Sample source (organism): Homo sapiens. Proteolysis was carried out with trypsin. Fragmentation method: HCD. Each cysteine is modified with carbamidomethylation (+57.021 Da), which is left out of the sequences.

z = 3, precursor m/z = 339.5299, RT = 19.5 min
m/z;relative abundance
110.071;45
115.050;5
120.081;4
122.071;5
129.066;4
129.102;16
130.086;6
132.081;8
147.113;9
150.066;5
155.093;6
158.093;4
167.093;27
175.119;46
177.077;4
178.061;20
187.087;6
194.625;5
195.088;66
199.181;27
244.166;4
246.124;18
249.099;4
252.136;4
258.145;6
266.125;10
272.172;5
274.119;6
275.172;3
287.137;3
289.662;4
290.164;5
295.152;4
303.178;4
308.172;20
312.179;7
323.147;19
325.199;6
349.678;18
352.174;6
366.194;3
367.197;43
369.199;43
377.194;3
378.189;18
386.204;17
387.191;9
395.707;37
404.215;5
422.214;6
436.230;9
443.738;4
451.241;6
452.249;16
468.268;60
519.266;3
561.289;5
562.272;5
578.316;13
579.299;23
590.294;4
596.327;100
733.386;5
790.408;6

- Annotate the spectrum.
  175.12 [y(1) +R], 312.18 [y(2) +H], 369.20 [y(3) +G], 468.27 [y(4) +V], 596.33 [y(5) +Q], 733.39 [y(6) +H], 367.20 [y(6)^2], 790.41 [y(7) +G], 395.71 [y(7)^2], 452.25 [y(8)^2 +L], 158.09 [y(1)-NH3], 295.15 [y(2)-NH3], 352.17 [y(3)-NH3], 451.24 [y(4)-NH3], 579.30 [y(5)-NH3], 387.19 [y(7)-NH3^2], 443.74 [y(8)-NH3^2], 199.18 [a(2)], 167.09 [internal GH-CO], 195.09 [internal GH], 266.13 [internal HQ], 308.17 [internal LGH], 323.15 [internal GHQ], 422.21 [internal GHQV], 436.23 [internal LGHQ], 110.07 [Imm-H]

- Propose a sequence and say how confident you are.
  LLGHQVGHR [high]

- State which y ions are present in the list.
  y1, y2, y3, y4, y5, y6, y7 and y8.

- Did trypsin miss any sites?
  Zero missed sites.